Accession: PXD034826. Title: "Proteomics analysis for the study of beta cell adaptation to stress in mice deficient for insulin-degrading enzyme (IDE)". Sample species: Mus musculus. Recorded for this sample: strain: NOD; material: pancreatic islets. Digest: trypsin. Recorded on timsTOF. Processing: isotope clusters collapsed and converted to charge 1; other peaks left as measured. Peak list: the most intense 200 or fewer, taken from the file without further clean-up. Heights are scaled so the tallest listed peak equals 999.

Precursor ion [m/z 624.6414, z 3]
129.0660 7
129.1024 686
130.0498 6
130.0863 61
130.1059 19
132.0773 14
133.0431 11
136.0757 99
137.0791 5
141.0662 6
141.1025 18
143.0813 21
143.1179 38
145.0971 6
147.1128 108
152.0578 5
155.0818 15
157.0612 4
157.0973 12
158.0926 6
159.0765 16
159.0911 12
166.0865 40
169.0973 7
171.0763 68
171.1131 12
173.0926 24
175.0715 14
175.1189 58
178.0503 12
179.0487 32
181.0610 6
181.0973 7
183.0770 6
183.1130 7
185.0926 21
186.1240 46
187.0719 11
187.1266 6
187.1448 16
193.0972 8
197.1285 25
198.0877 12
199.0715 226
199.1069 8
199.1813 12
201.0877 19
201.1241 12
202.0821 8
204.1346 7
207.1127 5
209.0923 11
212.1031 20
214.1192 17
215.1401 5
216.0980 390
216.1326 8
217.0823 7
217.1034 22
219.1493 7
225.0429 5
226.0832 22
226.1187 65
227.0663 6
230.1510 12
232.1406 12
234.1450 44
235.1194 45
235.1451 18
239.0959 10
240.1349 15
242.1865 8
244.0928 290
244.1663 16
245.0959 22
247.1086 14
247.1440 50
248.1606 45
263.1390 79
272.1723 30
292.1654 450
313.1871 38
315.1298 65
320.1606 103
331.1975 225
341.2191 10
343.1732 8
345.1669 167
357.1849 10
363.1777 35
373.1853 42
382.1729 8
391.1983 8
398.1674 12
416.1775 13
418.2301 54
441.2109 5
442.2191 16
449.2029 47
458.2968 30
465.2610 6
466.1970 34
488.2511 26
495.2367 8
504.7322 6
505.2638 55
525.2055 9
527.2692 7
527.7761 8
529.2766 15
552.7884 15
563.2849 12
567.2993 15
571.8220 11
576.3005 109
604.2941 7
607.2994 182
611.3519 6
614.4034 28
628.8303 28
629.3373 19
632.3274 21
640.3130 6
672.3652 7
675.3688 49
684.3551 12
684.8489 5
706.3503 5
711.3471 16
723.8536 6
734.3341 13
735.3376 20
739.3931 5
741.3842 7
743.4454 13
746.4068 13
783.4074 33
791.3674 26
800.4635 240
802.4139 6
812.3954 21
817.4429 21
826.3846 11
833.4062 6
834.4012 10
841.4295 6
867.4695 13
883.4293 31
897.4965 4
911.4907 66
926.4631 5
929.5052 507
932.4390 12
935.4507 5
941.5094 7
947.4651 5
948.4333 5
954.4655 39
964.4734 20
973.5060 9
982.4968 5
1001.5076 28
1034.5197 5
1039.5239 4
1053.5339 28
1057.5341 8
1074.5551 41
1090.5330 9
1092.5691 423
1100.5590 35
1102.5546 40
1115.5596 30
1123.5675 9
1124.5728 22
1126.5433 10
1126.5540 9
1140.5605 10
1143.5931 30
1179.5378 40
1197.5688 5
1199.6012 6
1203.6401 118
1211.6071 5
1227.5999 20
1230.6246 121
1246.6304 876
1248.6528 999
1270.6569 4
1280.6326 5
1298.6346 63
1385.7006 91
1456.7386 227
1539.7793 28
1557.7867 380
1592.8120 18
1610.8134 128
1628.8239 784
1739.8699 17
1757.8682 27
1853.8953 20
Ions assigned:
* 147.1128 = y1 +K
* 234.1450 = y2 +S
* 331.1975 = y3 +P
* 418.2301 = y4 +S
* 505.2638 = y5 +S
* 576.3005 = y6 +A
* 675.3688 = y7 +V
* 746.4068 = y8 +A
* 817.4429 = y9 +A
* 1100.5590 = y12 +PGE
* 628.8303 = y13 2+ +R
* 1385.7006 = y14 +E
* 1456.7386 = y15 +A
* 1557.7867 = y16 +T
* 1628.8239 = y17 +A
* 1757.8682 = y18 +E
* 244.0928 = b2 +[Carbamidomethyl]-GE
* 315.1298 = b3 +A
* 416.1775 = b4 +T
* 129.1024 = y1-H2O
* 130.0863 = y1-NH3
* 216.1326 = y2-H2O
* 313.1871 = y3-H2O
* 157.0973 = y3-H2O 2+
* 684.3551 = y14-H2O 2+
* 1539.7793 = y16-H2O
* 1610.8134 = y17-H2O
* 1739.8699 = y18-H2O
* 226.0832 = b2-H2O
* 398.1674 = b4-H2O
* 1179.5378 = b12-H2O
* 216.0980 = a2
* 130.1059 = y1-H2O isotope
* 217.1034 = a2 isotope
* 245.0959 = b2 isotope
* 629.3373 = y13 2+ isotope
Peptide call: [Carbamidomethyl]-GEATAERPGEAAVASSPSK
Reliability: 80%
Lower-ranked matches: GE[Carbamidomethyl]ATAERPGEAAVASSPSK 5%
Same sequence; the site is what is uncertain.
Protein match: Myristoylated alanine-rich C-kinase substrate (Marcks, P26645) | Protein positions: 12-30 | Observed mass: 1870.902 Da